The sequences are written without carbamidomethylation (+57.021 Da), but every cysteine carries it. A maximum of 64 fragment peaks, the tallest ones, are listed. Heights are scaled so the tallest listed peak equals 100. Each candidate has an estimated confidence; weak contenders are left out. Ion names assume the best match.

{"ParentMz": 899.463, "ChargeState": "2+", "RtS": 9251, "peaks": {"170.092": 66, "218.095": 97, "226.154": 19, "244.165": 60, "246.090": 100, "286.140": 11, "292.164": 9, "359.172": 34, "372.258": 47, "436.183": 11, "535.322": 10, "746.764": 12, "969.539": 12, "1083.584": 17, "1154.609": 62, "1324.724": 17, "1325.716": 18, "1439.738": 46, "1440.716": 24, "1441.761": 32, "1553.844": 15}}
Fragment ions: 218.10 a2, 226.15 y2-H2O, 244.17 y2, 246.09 b2, 286.14 IDG internal, 292.16 YK internal, 359.17 b3, 372.26 y3, 436.18 ANSY internal, 535.32 y4, 969.54 y8, 1083.58 y9, 1154.61 y10, 1324.72 y12, 1325.72 y12 isotope, 1439.74 y13
Top hit: NMIDGLANSYALYKPK 99%
Modified residues: none; Theoretical neutral mass: 1796.9131 Da; Explained intensity: 79%; Bond coverage: 9 of 15; Observed mass: 1796.911 Da; Residues whose order the peaks leave open: N1-M2, G5-L6, S9-L12, P15-K16

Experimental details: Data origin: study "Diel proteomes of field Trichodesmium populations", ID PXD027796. Sample details: organism: Trichodesmium; material: colonies of mixed morphology; setting: open ocean surface, subtropical Atlantic; extract: SDS protein extract, tryptic digest. Proteolysis was carried out with trypsin. Measured on Q Exactive HF.